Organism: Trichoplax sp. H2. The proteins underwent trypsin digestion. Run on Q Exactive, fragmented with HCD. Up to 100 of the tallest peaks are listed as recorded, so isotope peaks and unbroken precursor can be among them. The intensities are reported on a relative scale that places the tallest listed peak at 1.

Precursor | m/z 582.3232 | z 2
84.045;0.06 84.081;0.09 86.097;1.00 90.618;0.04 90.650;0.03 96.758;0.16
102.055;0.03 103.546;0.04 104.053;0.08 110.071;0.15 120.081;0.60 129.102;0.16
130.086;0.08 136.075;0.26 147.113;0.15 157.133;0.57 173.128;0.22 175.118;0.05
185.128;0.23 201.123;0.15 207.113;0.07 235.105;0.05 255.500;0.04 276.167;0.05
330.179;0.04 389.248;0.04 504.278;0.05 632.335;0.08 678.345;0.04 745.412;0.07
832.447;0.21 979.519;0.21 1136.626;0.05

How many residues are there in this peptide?
10 residues in total.

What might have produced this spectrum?
AIFSLQDLTR (confidence 99%)

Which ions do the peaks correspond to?
| m/z | ion |
|---|---|
| 86.097 | imm. L/I |
| 120.081 | imm. F |
| 157.133 | a2 |
| 185.128 | b2 |
| 173.128 | internal SL-CO |
| 979.519 | y8 |
| 832.447 | y7 |
| 201.123 | internal SL |
| 632.335 | y5 |
| 207.113 | internal FS-CO |
| 745.412 | y6 |
| 84.045 | imm. Q-NH3 |
| 235.105 | internal FS |
| 175.118 | y1 |
| 504.278 | y4 |
| 276.167 | y2 |
| 389.248 | y3 |

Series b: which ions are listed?
b2.

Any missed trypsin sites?
It has none.

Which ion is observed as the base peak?
The signal at m/z 86.097 corresponds to imm. L/I, namely the immonium ion of leucine or isoleucine.

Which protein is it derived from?
Pericentriolar material 1 protein C-terminal domain-containing protein (TRIADDRAFT_62202, B3SD46, Trichoplax adhaerens), residues 863 to 872.